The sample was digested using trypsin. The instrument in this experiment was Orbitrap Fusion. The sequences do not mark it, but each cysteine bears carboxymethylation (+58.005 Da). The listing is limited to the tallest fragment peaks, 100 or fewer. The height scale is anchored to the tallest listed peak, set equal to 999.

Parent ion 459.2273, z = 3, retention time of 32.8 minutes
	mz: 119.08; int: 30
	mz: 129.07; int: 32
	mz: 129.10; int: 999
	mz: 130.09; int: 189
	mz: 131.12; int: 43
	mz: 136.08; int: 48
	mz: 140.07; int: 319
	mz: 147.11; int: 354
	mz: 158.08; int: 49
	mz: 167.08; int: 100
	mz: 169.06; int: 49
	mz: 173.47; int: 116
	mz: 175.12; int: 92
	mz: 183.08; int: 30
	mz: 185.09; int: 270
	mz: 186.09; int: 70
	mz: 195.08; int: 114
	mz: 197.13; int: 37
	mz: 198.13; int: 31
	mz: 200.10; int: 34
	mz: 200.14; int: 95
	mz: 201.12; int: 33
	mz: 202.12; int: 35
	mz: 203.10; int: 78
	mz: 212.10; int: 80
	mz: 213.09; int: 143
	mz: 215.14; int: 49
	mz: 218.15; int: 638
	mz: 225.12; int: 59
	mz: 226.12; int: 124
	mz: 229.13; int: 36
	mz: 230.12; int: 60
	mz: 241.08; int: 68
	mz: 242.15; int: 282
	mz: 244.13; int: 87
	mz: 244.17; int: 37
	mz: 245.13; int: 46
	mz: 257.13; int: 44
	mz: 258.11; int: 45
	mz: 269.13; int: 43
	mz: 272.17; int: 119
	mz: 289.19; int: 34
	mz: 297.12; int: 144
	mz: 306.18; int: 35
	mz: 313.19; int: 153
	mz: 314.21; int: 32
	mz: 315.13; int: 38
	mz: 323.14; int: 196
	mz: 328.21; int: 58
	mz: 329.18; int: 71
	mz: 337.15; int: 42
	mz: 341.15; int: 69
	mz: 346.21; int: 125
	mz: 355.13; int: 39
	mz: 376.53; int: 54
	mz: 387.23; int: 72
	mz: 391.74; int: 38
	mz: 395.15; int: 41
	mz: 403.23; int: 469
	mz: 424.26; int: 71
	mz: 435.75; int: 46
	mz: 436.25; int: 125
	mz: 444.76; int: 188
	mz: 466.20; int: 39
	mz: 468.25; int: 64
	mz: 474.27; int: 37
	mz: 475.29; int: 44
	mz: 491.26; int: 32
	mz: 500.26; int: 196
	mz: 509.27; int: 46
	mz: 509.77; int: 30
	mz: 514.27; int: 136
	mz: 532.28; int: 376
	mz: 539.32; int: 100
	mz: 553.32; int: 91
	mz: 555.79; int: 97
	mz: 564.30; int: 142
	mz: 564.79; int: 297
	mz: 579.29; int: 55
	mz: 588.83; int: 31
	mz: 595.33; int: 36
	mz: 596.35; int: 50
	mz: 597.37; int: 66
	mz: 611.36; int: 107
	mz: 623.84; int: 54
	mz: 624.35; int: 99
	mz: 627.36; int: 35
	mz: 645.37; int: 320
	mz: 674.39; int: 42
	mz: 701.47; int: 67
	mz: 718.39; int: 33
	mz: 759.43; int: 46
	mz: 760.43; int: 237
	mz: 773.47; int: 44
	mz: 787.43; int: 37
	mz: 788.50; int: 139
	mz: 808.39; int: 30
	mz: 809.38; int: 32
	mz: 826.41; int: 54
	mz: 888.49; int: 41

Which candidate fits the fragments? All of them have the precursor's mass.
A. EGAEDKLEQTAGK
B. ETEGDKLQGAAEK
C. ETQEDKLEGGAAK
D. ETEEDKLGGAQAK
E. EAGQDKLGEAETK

C: ETQEDKLEGGAAK. Match counts for b and y ions: 2 for A, 1 for B, 11 for C, 4 for D and 2 for E.

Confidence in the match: 99%
Ions assigned: 129.10 (y1-H2O), 130.09 (y1-NH3), 147.11 (y1), 186.09 (int. GGA), 200.10 (int. GAA), 200.14 (y2-H2O), 201.12 (y2-NH3), 202.12 (y5++), 203.10 (a2), 213.09 (b2-H2O), 218.15 (y2), 257.13 (int. GGAA), 289.19 (y3), 315.13 (int. EGGA), 329.18 (y4-NH3), 341.15 (b3-H2O), 346.21 (y4), 387.23 (y8++), 403.23 (y5), 500.26 (y10-H2O++), 509.27 (y10++), 514.27 (y6-H2O), 532.28 (y6), 564.30 (y11-H2O++), 564.79 (y11-NH3++), 623.84 (y12++), 627.36 (y7-H2O), 645.37 (y7), 773.47 (y8), 826.41 (b7-H2O), 888.49 (y9)